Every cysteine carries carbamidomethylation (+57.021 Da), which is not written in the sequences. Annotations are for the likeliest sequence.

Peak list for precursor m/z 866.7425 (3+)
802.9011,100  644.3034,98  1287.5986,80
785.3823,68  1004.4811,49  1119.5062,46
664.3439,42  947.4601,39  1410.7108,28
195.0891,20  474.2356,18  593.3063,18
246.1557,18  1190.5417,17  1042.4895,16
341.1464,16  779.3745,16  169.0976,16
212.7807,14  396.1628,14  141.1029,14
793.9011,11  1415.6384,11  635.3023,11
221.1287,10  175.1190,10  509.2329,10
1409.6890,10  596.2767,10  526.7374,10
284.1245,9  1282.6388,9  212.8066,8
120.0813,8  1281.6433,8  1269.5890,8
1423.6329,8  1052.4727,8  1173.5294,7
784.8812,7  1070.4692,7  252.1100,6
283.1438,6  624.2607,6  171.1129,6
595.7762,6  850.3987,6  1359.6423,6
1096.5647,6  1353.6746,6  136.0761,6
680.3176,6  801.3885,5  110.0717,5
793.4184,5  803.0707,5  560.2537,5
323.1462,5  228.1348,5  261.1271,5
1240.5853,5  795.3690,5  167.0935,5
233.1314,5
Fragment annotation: 175.1190 is y1 +R; 593.3063 is y5; 664.3439 is y6 +A; 779.3745 is y7 +D; 850.3987 is y8 +A; 947.4601 is y9 +P; 474.2356 is y9 2+; 1004.4811 is y10 +G; 1119.5062 is y11 +N(deam); 560.2537 is y11 2+; 1190.5417 is y12 +A; 595.7762 is y12 2+; 1287.5986 is y13 +P; 644.3034 is y13 2+; 1415.6384 is y15 +GA; 396.1628 is b3 +TFM(ox); 596.2767 is b5 +LS; 1070.4692 is b10; 1240.5853 is b12 +LG; 1173.5294 is y12-NH3; 1269.5890 is y13-H2O; 635.3023 is y13-H2O 2+; 784.8812 is y17-NH3 2+; 1052.4727 is b10-H2O; 221.1287 is a2; 1042.4895 is a10; 141.1029 is int. AP-CO; 169.0976 is int. AP; 171.1129 is int. GL; 228.1348 is int. GLG; 233.1314 is int. M(ox)L-CO; 261.1271 is int. M(ox)L; 284.1245 is int. PAN(deam); 341.1464 is int. PAN(deam)G; 509.2329 is int. PAN(deam)GPA; 120.0813 is F immonium; 136.0761 is Y immonium
Sequences that fit:
#1 TFM(ox)LSTSQTGLGAPAN(deam)GPADAGPYTR	confident, 99%
PTMs: oxidation on M3 and deamidation on N16; Precursor mass error: -0.4 ppm; Explained intensity: 63%; Bond coverage: 15 of 25; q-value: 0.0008; Protein: chitinase (chia.1, Q7ZVF1); Position in protein: 271-296; Organism: Danio rerio; Observed mass: 2597.206 Da; Order not shown by the fragments: T1-M3, L4-S5, T6-G10, G22-T25

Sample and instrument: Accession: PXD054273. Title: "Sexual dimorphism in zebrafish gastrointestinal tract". Sample origin: Danio rerio. Conditions of this sample: material: gastrointestinal tract. For digestion, trypsin was used. Acquired on Q Exactive HF with HCD.